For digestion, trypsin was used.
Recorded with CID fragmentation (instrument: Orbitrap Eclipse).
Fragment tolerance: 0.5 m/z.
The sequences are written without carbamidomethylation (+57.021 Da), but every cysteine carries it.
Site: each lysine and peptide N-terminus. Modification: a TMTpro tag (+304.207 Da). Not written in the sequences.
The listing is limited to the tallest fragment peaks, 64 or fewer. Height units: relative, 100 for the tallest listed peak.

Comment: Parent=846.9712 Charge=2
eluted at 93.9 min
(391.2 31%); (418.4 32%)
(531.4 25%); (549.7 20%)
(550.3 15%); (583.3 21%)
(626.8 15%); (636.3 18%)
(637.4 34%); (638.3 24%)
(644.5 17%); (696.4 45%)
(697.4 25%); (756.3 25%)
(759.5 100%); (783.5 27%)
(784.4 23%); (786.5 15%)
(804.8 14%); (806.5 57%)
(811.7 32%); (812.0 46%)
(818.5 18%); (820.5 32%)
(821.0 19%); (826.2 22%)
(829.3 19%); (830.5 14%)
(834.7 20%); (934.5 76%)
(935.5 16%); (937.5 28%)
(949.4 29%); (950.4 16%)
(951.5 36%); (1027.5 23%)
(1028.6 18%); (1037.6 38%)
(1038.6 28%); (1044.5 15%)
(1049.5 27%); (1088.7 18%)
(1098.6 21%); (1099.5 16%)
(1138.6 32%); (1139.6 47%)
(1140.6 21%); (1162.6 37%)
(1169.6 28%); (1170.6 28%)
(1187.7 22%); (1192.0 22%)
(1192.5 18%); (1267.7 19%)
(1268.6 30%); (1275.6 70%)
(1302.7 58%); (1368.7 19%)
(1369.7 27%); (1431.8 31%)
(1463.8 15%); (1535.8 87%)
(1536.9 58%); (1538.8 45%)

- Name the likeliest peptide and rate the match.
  {"LLLDLSEVDESR": "99%"}

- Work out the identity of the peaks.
  391.2 is y3, 418.4 is b1, 531.4 is b2, 644.5 is b3, 759.5 is b4, 934.5 is y8, 935.5 is y8 iso1, 1049.5 is y9, 1088.7 is b7, 1162.6 is y10, 1187.7 is b8, 1275.6 is y11, 1302.7 is b9, 1431.8 is b10

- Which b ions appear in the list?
  b1, b2, b3, b4, b7, b8, b9 and b10.

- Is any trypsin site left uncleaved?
  There are none.